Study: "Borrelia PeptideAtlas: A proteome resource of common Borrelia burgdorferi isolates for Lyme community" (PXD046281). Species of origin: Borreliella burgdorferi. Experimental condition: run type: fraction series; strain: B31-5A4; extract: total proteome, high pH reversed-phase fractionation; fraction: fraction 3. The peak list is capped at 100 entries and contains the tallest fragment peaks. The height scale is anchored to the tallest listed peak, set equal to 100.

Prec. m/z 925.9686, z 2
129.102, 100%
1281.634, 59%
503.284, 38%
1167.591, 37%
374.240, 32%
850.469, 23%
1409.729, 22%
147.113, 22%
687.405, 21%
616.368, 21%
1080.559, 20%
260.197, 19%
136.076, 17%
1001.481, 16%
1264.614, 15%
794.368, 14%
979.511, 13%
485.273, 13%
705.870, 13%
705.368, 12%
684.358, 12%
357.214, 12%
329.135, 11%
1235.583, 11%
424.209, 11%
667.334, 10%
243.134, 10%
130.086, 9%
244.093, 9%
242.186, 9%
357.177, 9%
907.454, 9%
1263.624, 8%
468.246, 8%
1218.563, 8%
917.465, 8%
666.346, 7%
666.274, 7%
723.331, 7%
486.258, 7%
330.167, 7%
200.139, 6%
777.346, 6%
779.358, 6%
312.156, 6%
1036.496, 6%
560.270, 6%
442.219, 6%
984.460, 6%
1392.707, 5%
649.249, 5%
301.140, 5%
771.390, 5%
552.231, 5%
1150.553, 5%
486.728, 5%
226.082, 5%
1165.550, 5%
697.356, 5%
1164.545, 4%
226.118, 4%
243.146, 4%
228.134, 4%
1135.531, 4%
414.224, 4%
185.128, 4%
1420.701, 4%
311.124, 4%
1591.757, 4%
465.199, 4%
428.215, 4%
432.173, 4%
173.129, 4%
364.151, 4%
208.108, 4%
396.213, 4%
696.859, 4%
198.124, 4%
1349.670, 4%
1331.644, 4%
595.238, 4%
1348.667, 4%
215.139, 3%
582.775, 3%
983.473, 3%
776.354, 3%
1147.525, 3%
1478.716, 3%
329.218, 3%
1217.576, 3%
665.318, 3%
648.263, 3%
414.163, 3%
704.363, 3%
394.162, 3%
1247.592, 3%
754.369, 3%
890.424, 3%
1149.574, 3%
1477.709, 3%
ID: none found